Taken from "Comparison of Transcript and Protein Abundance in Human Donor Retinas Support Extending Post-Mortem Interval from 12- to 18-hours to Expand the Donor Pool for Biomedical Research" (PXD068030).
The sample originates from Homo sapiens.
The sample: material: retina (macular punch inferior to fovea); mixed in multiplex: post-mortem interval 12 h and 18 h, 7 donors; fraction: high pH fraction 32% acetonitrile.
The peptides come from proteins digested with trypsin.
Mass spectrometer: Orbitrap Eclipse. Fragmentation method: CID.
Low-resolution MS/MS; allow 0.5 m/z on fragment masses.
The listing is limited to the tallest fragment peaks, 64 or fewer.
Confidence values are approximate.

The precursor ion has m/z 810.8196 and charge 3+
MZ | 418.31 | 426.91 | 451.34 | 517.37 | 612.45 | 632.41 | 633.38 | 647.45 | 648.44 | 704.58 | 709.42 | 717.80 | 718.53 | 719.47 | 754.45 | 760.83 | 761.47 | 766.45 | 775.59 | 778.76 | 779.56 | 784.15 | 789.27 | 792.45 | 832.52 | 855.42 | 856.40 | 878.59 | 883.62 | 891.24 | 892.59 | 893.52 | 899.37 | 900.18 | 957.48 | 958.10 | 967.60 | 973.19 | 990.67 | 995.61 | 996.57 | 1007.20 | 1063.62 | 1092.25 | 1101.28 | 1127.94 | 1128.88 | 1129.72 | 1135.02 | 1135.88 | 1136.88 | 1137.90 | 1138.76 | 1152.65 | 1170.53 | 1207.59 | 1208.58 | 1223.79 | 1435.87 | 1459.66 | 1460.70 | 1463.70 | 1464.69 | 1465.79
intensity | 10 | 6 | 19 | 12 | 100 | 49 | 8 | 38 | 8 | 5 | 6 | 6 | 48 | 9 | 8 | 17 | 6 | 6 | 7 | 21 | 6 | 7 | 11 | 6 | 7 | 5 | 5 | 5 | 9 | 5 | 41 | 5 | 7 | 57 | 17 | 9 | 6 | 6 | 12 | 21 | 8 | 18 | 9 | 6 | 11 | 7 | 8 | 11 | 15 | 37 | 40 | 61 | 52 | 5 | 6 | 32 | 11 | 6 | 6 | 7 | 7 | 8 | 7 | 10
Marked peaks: 451.34 [y1 +K(+304.21)], 647.45 [y3 +PV], 1223.79 [y6 +GSK(+304.21)], 612.45 [y6^2+], 1435.87 [y8 +PD], 718.53 [y8^2+], 900.18 [y11^2+ +SLY], 957.48 [y12^2+ +N(+0.98)], 1007.20 [y13^2+ +V], 418.31 [b1 +(+304.21)-L], 517.37 [b2 +V], 632.41 [b3 +N(+0.98)], 832.52 [b5 +SL], 995.61 [b6 +Y], 1207.59 [b8 +PD], 892.59 [b11^2+ +GSK(+304.21)], 990.67 [b13^2+ +PV], 709.42 [y8-H2O^2+], 883.62 [b11-H2O^2+], 967.60 [a6], 633.38 [b3 13C], 648.44 [y3 13C], 996.57 [b6 13C], 1208.58 [b8 13C]
Peptide: (+304.21)-LVN(+0.98)SLYPDGSK(+304.21)PVK(+304.21) [0.99]
Modified residues: a TMTpro tag on the N-terminus, deamidation on N3, a TMTpro tag on K11 and a TMTpro tag on K14; Precursor mass error: +0.7 ppm; Cleavages seen: 8 of 13; Source protein: Transgelin (TAGLN, Q01995); Location: 65-78; Species: Homo sapiens; Measured neutral mass: 2429.437 Da; Stretches of unproven order: S4-L5, P7-D8, G9-K11, P12-V13